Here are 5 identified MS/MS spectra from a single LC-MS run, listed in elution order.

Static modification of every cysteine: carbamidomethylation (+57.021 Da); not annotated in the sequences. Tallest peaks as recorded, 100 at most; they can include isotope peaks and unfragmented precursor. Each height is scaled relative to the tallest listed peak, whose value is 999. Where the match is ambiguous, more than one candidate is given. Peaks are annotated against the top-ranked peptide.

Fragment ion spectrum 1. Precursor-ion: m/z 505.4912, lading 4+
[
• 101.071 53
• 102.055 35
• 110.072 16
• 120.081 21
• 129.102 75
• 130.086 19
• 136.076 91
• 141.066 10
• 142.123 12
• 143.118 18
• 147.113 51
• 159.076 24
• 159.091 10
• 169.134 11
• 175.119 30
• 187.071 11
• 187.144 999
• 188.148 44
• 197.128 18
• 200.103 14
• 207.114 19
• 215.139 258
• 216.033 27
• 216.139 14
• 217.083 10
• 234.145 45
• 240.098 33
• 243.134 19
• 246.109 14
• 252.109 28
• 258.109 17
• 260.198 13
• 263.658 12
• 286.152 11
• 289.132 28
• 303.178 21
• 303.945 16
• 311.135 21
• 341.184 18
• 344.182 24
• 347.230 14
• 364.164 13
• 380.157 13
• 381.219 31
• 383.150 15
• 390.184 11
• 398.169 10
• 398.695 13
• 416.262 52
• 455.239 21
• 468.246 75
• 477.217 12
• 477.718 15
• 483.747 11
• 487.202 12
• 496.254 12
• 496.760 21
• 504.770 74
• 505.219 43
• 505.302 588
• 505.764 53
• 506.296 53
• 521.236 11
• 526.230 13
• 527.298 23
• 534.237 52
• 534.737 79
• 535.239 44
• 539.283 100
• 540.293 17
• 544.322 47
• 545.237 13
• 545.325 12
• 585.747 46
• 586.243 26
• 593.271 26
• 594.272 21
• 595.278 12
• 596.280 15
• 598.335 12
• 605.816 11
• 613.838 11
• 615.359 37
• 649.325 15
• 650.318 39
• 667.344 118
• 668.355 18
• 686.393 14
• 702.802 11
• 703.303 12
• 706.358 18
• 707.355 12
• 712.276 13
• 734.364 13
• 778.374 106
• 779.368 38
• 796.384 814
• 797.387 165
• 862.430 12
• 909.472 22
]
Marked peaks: 175.119 y1 +R, 303.178 y2 +Q, 416.262 y3 +L, 544.322 y4 +Q, 615.359 y5 +A, 686.393 y6 +A, 252.109 b2 +NH, 383.150 b3 +M, 712.276 b6 +AEE, 585.747 b10++, 702.802 b12++ +YA, 286.152 y2-NH3, 527.298 y4-NH3, 598.335 y5-NH3, 101.071 immonium Q, 102.055 immonium E, 110.072 immonium H, 136.076 immonium Y, 545.325 y4 isotope, 586.243 b10++ isotope, 703.303 b12++ isotope
Proposed sequence: NHMAEESKNEYAAQLQR (probable)
PTMs: none
Precursor error: +4.0 ppm
Apparently also in the isolation window: TIEQASFSK [z=2] - 147.113 y1, 215.139 b2, 234.145 y2, 344.182 b3, 468.246 y4, 539.283 y5, 667.344 y6, 796.384 y7, 909.472 y8

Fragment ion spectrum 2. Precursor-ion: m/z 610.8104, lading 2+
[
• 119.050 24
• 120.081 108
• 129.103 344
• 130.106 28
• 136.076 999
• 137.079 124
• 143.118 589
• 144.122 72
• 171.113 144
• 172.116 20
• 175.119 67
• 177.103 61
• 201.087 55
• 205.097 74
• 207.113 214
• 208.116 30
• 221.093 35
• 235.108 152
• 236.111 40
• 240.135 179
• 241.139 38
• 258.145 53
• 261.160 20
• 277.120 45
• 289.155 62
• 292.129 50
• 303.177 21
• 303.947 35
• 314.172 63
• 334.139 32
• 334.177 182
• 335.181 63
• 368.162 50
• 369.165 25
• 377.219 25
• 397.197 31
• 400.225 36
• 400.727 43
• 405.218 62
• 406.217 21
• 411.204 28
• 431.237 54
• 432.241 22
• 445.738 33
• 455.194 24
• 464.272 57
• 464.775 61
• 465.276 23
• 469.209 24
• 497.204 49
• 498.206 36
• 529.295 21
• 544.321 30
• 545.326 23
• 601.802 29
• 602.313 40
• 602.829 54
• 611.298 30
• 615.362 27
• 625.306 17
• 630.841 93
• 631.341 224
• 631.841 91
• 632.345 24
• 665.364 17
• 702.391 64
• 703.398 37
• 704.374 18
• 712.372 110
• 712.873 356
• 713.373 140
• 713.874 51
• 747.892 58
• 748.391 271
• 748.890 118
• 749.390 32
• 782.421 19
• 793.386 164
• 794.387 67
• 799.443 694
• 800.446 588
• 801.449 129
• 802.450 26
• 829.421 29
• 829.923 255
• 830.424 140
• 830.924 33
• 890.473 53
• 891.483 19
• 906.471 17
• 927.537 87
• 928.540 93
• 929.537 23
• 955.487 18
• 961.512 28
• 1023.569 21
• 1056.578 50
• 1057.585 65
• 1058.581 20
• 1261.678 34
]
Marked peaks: 175.119 y1 +R, 665.364 y5, 890.473 y7 +PQ, 445.738 y7++, 961.512 y8 +A, 601.802 prec-H2O++, 120.081 immonium F, 891.483 y7 isotope
Proposed sequence: QMAPQTLEFR (probable)
PTMs: none
Precursor error: +3.5 ppm
Apparently also in the isolation window: GIYAYGFEKPSAIQQR [z=3] - 171.113 b2, 303.177 y2, 334.177 b3, 431.237 y3, 544.321 y4, 615.362 y5, 702.391 y6, 799.443 y7, 927.537 y8, 1056.578 y9

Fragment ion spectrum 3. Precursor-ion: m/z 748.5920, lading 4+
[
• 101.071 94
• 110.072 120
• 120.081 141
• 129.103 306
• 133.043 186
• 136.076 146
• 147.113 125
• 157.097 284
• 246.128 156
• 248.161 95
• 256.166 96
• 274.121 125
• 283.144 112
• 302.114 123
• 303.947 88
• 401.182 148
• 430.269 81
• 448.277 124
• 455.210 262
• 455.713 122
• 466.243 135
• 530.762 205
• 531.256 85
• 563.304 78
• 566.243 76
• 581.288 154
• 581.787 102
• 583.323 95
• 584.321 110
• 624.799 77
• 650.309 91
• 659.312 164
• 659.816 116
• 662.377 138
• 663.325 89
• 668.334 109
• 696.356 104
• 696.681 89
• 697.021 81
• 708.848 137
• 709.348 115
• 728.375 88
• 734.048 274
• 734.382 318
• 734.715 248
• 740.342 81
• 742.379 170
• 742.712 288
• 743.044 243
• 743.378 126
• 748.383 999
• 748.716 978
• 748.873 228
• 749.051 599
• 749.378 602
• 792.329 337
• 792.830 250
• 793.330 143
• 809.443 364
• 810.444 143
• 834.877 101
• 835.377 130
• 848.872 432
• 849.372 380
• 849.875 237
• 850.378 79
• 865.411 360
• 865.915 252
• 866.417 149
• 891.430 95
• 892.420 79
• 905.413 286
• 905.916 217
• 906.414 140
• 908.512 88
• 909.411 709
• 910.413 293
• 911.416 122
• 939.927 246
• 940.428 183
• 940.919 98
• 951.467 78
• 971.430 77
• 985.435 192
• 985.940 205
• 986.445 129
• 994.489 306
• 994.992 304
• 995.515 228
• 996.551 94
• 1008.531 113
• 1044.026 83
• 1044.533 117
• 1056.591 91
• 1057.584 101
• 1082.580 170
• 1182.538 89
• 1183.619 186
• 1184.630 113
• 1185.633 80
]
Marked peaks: 147.113 y1 +K, 909.411 y7, 455.210 y7++, 1182.538 y9 +CL, 668.334 b6, 792.329 b13++, 848.872 b14++ +L, 566.243 b14+++, 905.413 b15++ +L, 985.435 b16++ +C, 129.103 y1-H2O, 101.071 immonium Q, 110.072 immonium H, 133.043 immonium C(cam), 136.076 immonium Y, 455.713 y7++ isotope, 792.830 b13++ isotope, 793.330 b13++ 2nd isotope, 849.372 b14++ isotope, 849.875 b14++ 2nd isotope, 850.378 b14++ 3rd isotope, 905.916 b15++ isotope, 906.414 b15++ 2nd isotope, 910.413 y7 isotope, 911.416 y7 2nd isotope, 985.940 b16++ isotope, 986.445 b16++ 2nd isotope
Proposed sequence: ARPDDLMNMQHCNLLCLPENYQMK (probable)
PTMs: only the fixed ones
Precursor error: +2.0 ppm

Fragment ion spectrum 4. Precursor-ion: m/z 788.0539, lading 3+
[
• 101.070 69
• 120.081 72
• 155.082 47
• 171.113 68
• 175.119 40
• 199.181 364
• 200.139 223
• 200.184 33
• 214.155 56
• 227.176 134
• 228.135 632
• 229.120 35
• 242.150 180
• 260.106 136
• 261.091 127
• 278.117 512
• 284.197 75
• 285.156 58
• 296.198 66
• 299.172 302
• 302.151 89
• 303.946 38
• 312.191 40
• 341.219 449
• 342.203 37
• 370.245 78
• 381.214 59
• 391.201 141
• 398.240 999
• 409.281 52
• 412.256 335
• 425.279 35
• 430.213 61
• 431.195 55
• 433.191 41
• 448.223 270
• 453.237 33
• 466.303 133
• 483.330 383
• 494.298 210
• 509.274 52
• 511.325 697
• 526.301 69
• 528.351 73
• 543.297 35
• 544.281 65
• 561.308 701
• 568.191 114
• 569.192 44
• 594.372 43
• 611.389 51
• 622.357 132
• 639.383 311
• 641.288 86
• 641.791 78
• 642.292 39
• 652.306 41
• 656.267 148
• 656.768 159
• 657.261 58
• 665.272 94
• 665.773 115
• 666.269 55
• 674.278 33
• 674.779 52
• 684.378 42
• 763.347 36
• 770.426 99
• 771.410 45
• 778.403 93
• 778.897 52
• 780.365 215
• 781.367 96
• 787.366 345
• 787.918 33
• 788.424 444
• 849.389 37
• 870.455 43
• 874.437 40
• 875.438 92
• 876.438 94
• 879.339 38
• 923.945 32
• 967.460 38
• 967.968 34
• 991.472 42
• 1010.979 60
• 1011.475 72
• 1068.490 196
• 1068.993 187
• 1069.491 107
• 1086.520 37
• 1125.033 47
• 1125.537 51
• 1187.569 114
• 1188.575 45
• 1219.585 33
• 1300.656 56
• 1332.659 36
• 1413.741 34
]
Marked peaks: 870.455 y7, 1086.520 y9 +TD, 1187.569 y10 +T, 1300.656 y11 +I, 1413.741 y12 +L, 923.945 y15++ +CCL, 967.460 y16++ +S, 1010.979 y17++ +S, 1068.490 y18++ +D, 1125.033 y19++ +L, 227.176 b2 +IL, 342.203 b3 +D, 391.201 y6-H2O++, 199.181 a2, 120.081 immonium F, 200.184 a2 isotope, 967.968 y16++ isotope, 1011.475 y17++ isotope, 1068.993 y18++ isotope, 1069.491 y18++ 2nd isotope, 1125.537 y19++ isotope, 1188.575 y10 isotope
Proposed sequence: ILDSSCCLLITTDAFYRGEK (probable)
PTMs: only the fixed ones
Precursor error: +2.3 ppm

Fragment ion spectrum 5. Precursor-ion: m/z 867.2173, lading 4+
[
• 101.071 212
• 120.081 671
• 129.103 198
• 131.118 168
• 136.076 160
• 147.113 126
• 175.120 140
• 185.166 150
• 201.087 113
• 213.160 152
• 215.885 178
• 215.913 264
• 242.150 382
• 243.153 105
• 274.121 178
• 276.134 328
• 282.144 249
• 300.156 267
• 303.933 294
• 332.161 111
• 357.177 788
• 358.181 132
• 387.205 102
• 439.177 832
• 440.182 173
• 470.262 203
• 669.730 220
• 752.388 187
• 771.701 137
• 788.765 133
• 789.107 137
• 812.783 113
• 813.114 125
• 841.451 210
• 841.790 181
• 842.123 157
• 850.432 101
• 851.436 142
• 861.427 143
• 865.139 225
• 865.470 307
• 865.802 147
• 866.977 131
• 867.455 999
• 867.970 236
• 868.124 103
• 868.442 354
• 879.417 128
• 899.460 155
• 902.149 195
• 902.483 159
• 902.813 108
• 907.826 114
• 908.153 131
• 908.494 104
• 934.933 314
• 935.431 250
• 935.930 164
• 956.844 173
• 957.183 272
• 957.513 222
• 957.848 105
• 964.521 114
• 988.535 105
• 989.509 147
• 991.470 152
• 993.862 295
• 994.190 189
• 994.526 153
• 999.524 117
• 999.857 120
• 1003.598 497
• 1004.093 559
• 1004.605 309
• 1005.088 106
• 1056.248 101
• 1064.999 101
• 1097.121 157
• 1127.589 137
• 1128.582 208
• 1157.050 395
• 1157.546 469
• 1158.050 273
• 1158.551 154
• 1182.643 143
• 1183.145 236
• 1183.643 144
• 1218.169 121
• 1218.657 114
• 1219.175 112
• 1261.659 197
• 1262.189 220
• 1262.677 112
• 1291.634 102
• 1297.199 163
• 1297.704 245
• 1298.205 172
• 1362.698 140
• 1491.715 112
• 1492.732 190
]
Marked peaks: 175.120 y1 +R, 988.535 y8, 1003.598 y17++, 1182.643 y21++, 788.765 y21+++, 1218.169 y22++ +A, 841.451 y23+++ +S, 1297.199 y24++ +A, 865.139 y24+++, 907.826 y25+++ +Q, 956.844 y26+++ +F, 999.524 y27+++ +Q, 1056.248 y29+++ +GL, 201.087 b2 +[Acetyl]-AS, 300.156 b3 +V, 357.177 b4 +G, 470.262 b5 +L, 282.144 b3-H2O, 101.071 immonium Q, 120.081 immonium F, 358.181 b4 isotope, 841.790 y23+++ isotope, 842.123 y23+++ 2nd isotope, 865.470 y24+++ isotope, 865.802 y24+++ 2nd isotope, 908.153 y25+++ isotope, 908.494 y25+++ 2nd isotope, 957.183 y26+++ isotope, 957.513 y26+++ 2nd isotope, 957.848 y26+++ 3rd isotope, 999.857 y27+++ isotope, 1004.093 y17++ isotope, 1183.145 y21++ isotope, 1183.643 y21++ 2nd isotope, 1297.704 y24++ isotope, 1298.205 y24++ 2nd isotope
Proposed sequence: [Acetyl]-ASVGLQFQASAGDADPQSRPLLLLGQLQHLHR (probable)
PTMs: acetylation on the N-terminus
Precursor error: +3.6 ppm

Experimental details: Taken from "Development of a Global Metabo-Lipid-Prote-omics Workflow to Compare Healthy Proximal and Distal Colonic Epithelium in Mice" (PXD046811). organism=Mus musculus. Proteolytic enzyme: trypsin. Spectra from Q Exactive HF-X, fragmentation method HCD.